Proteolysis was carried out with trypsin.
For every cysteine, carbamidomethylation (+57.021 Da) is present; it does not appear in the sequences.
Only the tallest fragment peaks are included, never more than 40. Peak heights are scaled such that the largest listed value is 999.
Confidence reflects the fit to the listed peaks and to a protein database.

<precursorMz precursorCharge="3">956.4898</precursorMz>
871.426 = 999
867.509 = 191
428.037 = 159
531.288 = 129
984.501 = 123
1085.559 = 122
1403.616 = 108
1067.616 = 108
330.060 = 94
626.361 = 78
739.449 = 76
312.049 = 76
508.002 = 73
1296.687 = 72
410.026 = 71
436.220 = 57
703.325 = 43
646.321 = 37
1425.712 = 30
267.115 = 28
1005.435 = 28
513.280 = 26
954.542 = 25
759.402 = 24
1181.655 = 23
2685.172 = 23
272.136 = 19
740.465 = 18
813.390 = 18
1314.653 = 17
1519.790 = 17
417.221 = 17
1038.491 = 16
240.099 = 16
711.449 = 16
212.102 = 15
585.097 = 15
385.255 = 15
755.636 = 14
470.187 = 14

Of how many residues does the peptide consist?
Number of residues: 24.

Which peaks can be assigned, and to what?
{"871.426": "y7", "867.509": "b7", "531.288": "y4", "984.501": "y8", "1085.559": "y9", "1067.616": "b9", "626.361": "b5", "739.449": "b6", "1296.687": "b11", "436.220": "y7^2", "646.321": "y5", "1425.712": "b12", "513.280": "b4", "954.542": "b8", "1181.655": "b10", "272.136": "y2-NH3", "1314.653": "y11", "711.449": "a6", "470.187": "internal PQDE"}

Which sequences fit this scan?
RLENLLQSINDEQTQTLPQDELNR [99%]

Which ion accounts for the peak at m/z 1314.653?
The ion observed at m/z 1314.653 is y11. It represents the last 11 residues (TQTLPQDELNR), charge 1+.

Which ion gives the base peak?
m/z 871.426 is due to y7, that is, the last 7 residues (PQDELNR), charge 1+.

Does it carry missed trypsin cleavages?
Yes, 1; the enzyme did not cut after R1.